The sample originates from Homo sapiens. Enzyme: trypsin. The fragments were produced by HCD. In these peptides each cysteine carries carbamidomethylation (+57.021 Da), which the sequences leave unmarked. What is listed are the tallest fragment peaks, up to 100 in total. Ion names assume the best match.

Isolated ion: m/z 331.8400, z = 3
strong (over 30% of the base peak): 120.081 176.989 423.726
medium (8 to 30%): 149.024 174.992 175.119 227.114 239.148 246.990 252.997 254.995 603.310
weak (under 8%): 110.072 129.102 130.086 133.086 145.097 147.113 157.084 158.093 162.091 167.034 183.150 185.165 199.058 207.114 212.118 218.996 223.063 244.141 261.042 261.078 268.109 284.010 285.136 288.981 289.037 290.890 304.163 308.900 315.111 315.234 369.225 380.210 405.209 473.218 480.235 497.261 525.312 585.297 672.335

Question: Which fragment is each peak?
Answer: 120.081 is imm F | 423.726 is y7(2+) | 175.119 is y1 | 603.310 is y5 | 405.209 is y3 | 497.261 is prec(2+) | 244.141 is internal SR | 380.210 is y6(2+) | 304.163 is y2 | 207.114 is a2 | 585.297 is y5-18 | 158.093 is y1-17

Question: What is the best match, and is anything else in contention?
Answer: FSRPTTER (very likely, 90%)

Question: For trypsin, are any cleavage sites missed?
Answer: Zero.

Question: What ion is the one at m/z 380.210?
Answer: Ion: y6(2+). m/z: 380.210. Corresponds to the last 6 residues (RPTTER), charge 2+.

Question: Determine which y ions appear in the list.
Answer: y1, y2, y3, y5, y6 and y7.